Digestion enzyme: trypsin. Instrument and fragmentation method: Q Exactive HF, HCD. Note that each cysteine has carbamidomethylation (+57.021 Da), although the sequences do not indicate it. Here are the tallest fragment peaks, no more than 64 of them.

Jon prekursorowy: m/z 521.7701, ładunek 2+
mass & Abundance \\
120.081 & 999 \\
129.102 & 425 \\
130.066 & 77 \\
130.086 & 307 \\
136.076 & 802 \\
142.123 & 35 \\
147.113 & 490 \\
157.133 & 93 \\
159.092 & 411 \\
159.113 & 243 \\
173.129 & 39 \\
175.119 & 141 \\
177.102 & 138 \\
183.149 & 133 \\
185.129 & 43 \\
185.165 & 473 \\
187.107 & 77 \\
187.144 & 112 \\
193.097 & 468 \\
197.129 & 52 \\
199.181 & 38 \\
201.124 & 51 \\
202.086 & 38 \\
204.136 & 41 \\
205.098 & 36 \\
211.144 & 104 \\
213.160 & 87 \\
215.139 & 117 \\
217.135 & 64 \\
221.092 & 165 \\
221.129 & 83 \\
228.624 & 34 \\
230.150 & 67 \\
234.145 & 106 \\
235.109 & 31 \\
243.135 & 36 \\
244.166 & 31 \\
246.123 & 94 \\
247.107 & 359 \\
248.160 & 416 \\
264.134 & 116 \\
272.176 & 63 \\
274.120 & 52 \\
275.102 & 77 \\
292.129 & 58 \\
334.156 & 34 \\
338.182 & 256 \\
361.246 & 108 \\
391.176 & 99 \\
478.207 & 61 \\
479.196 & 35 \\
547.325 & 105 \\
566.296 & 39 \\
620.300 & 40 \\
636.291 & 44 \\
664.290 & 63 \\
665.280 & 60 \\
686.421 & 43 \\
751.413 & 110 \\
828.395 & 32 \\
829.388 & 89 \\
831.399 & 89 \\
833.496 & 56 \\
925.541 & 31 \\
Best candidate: QYGFWITK
P(correct): 0.99
Modifications: none
Theoretical neutral mass: 1041.5284 Da
Intensity explained: 64%
Bonds covered: 5 of 7
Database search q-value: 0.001
Neutral mass: 1041.526 Da
Order taken from the database: Q1-Y2, G3-F4
Assignments: y1 147.113, y2 248.160, y3 361.246, y4 547.325, y6 751.413, b2 292.129, y1-H2O 129.102, y1-NH3 130.086, y2-H2O 230.150, b2-H2O 274.120, b2-NH3 275.102, b4-H2O 478.207, b4-NH3 479.196, b5-H2O 664.290, a2 264.134, int GF-CO 177.102, int IT-CO 187.144, int YG-CO 193.097, int IT-H2O 197.129, int GF 205.098, int IT 215.139, int YG 221.092, int FW 334.156, int GFW 391.176, immonium F 120.081, immonium Y 136.076, immonium W 159.092